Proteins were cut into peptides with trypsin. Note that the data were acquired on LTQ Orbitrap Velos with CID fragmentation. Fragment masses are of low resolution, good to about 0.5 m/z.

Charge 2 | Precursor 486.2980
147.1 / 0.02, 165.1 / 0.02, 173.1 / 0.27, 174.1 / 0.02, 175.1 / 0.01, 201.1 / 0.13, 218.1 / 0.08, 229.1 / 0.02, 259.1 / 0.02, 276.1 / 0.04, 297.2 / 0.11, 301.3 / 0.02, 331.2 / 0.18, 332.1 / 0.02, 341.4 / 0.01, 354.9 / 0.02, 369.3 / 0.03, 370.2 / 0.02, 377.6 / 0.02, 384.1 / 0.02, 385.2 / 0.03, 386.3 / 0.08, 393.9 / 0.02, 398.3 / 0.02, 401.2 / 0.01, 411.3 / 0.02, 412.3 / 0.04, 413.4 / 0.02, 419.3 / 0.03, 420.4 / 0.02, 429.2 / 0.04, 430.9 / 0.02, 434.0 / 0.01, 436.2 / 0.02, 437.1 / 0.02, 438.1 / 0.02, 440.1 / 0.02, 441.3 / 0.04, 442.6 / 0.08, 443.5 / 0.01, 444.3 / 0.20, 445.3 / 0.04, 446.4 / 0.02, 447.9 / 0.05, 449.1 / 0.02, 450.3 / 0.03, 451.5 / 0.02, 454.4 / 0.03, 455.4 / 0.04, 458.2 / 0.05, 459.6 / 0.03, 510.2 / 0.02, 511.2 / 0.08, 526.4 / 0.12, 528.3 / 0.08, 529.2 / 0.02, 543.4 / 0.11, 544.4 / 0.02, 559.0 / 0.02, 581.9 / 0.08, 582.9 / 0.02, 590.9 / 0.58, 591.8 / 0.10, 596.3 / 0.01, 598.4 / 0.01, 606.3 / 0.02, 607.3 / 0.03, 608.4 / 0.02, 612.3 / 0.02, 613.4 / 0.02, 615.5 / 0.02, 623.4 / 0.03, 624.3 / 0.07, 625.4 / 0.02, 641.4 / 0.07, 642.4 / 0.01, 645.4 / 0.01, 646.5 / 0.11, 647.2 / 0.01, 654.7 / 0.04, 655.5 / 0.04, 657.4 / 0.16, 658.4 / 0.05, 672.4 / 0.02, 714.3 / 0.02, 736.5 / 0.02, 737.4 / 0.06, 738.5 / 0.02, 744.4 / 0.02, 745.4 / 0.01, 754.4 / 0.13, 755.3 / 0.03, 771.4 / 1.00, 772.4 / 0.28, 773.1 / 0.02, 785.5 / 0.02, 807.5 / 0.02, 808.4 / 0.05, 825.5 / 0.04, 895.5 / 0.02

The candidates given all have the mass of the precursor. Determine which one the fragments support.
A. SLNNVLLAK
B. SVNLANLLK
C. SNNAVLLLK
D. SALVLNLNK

(A)
In terms of matched b and y ions, the counts are 15 for A, 5 for B, 3 for C and 5 for D.

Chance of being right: 0.99
Fragment assignments:
  771.4 y7
  772.4 y7 isotope
  173.1 a2
  444.3 y4
  331.2 y3
  657.4 y6
  201.1 b2
  754.4 b7
  526.4 y5-NH3
  543.4 y5
  297.2 b3-H2O
  386.3 y7(2+)
  442.6 y8(2+)
  218.1 y2
  511.2 b5-NH3
  528.3 b5
  641.4 b6
  624.3 b6-NH3
  737.4 b7-NH3
  658.4 y6 isotope
  808.4 b8-NH3
  429.2 b4
  445.3 y4 isotope
  825.5 b8
  623.4 b6-H2O
  755.3 b7 isotope
  147.1 y1
  738.5 b7-NH3 isotope
  807.5 b8-H2O
  529.2 b5 isotope
  544.4 y5 isotope
  625.4 b6-NH3 isotope
  642.4 b6 isotope